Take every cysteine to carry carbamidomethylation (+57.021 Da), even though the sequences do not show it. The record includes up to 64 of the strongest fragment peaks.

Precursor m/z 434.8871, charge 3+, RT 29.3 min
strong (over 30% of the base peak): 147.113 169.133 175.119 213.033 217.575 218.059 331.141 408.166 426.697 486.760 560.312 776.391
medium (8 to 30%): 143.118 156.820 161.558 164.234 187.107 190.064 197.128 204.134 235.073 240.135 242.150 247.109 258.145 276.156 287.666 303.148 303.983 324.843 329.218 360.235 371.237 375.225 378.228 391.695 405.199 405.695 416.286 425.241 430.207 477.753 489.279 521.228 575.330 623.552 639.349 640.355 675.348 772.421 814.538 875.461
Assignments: 175.119 = y1, 360.235 = y3, 489.279 = y4, 560.312 = y5, 675.348 = y6, 776.391 = y7, 875.461 = y8, 486.760 = y9++, 324.843 = y9+++, 218.059 = b2, 331.141 = b3, 477.753 = y9-H2O++, 190.064 = a2, 303.148 = a3
Plausible peptides:
1. CGIPVTDAEGKR: secure, 99%
Modified residues: only the fixed ones
Mass error: -0.2 ppm
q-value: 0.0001
From protein: Sidoreflexin (sfxn3, A1L257)
Residues: 203-214
Stretches of unproven order: C1-G2, G10-K11

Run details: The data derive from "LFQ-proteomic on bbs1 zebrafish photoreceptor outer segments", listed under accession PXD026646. Taxon: Danio rerio. Experimental condition: material: photoreceptor outer segments (retina); genotype: bbs1 knockout; time: adult, 5 months; extract: sucrose gradient enriched outer segments. The peptides result from digestion with trypsin. For these measurements the instrument was Q Exactive HF and fragmentation was done by HCD.